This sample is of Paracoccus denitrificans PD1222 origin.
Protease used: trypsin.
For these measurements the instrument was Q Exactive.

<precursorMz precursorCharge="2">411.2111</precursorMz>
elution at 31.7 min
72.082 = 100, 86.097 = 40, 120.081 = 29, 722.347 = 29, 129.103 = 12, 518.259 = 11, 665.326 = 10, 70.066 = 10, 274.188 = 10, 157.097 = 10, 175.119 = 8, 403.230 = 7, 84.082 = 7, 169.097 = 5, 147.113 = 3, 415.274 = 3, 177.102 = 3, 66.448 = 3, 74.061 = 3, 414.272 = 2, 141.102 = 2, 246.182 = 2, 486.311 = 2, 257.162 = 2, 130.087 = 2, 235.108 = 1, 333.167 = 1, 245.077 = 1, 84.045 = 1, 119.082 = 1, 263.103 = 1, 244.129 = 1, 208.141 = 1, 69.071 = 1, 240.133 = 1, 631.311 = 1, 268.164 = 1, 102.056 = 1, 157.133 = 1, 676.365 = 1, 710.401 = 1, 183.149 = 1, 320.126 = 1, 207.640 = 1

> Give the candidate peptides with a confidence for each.
VGFDEVR
Assignment confidence: 99%

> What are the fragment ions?
72.082 = V immonium | 84.045 = E-H2O immonium | 102.056 = E immonium | 120.081 = F immonium | 129.103 = a2 | 157.097 = b2 | 175.119 = y1 | 235.108 = FD-CO internal | 245.077 = DE internal | 257.162 = y2-NH3 | 263.103 = FD internal | 274.188 = y2 | 320.126 = GFD internal | 333.167 = y5^2+ | 403.230 = y3 | 518.259 = y4 | 665.326 = y5 | 722.347 = y6

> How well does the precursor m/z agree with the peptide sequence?
From the calculated m/z, 411.2112, an error of -0.3 ppm follows.